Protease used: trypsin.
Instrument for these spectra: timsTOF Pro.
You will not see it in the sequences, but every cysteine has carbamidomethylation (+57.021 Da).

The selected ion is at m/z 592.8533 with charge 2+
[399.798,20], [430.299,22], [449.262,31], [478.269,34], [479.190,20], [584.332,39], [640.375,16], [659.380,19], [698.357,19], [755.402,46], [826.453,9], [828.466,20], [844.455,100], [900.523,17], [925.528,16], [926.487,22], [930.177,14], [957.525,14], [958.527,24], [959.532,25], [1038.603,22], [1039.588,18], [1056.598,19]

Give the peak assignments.
430.299 y4, 659.380 y6 +ND, 844.455 y8 +GQ, 957.525 y9 +I, 1056.598 y10 +V, 640.375 b6, 755.402 b7 +D, 826.453 b8 +A, 925.528 b9 +V, 1038.603 b10 +L, 1039.588 y10-NH3, 584.332 prec-NH3²⁺

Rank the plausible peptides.
1. KVIGQNDAVLK [0.99]